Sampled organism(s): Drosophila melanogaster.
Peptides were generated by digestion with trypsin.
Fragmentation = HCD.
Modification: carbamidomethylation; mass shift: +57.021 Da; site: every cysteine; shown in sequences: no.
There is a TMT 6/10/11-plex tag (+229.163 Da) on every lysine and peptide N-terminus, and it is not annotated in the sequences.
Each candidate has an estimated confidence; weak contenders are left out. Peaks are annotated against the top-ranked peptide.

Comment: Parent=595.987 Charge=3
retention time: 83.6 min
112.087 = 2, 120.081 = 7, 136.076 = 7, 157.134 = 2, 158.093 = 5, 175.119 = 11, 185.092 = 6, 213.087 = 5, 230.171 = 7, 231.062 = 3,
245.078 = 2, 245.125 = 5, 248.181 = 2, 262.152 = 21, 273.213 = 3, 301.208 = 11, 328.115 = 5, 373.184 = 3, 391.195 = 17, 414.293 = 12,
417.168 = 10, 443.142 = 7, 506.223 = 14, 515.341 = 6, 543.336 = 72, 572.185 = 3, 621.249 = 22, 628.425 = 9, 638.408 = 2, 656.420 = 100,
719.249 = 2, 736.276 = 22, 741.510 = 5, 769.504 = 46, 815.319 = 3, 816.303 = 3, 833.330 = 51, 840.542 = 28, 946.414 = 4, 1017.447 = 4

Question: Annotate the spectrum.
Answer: {"b4": 656.420, "b3": 543.336, "y7": 833.330, "b5": 769.504, "b6": 840.542, "y5": 621.249, "y6": 736.276, "y2": 262.152, "y3": 391.195, "y4": 506.223, "b2": 414.293, "y1": 175.119, "b1": 301.208, "y7^2": 417.168, "a4": 628.425, "tag ion": 230.171, "int(PDDD)": 443.142, "a3": 515.341, "int(PD-CO)": 185.092, "y1-NH3": 158.093, "a5": 741.510, "int(PD)": 213.087, "int(PDD)": 328.115, "y2-NH3": 245.125, "y9": 1017.447, "y8": 946.414, "a1": 273.213, "y7-NH3": 816.303, "y3-H2O": 373.184, "int(DD)": 231.062, "y7-H2O": 815.319, "int(PDDDE)": 572.185, "imm R-NH3": 112.087, "y6-NH3": 719.249, "int(DE)": 245.078, "b4-H2O": 638.408}

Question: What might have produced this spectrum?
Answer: {"ALELLALPDDDESR": "99%"}

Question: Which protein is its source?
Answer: 18S rRNA (guanine-N(7))-methyltransferase (Dmel\CG10903, Q9VHW6), residues 40 to 53.

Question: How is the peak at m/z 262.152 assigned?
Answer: m/z 262.152, ion y2, the last 2 residues (SR), charge 1+.

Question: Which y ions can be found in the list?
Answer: y1, y2, y3, y4, y5, y6, y7, y8 and y9.